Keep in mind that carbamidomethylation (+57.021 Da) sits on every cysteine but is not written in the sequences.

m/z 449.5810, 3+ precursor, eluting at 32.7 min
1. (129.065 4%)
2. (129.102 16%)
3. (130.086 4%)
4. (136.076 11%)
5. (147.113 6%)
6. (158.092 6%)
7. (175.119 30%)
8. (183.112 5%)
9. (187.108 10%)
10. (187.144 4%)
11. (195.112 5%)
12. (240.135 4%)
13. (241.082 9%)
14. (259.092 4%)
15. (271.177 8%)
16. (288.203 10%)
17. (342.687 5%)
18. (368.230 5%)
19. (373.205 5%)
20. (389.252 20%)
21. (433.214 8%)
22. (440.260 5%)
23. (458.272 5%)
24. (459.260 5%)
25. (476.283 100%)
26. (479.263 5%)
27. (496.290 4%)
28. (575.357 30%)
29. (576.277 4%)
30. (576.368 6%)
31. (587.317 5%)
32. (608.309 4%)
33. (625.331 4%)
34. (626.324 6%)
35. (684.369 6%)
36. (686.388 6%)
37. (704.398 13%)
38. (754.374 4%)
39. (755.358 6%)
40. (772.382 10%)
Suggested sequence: KKQEEEVSTLR (prob. 99%)
Modified residues: none
Chemical formula: C56H99N17O21
Calculated monoisotopic mass: 1345.7201 Da
Error: +0.8 ppm
Bonds covered: 7 of 10
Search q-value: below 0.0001
Protein's organism: Homo sapiens
Observed mass: 1345.721 Da
Fragment assignments: b2^2+ 129.102, y1-NH3 158.092, y1 175.119, int(VS) 187.108, int(EE-H2O) 241.082, int(EE) 259.092, y2-NH3 271.177, y2 288.203, b3-NH3 368.230, y3 389.252, y4-H2O 458.272, y4-NH3 459.260, y4 476.283, b4-H2O 496.290, y5 575.357, b5-H2O 625.331, y6-H2O 686.388, y6 704.398, b6-H2O 754.374, b6-NH3 755.358, b6 772.382

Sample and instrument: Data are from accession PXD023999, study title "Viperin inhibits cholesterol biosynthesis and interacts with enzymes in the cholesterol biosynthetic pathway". The sample was taken from Homo sapiens. Experimental condition: strain: HEK293T; material: cells; genotype: 3x-FLAG-viperin overexpression; treatment: anti-FLAG pull-down; extract: anti-FLAG immunoprecipitation. Proteins were digested with trypsin. Spectra were acquired by HCD fragmentation; the instrument was Orbitrap Fusion.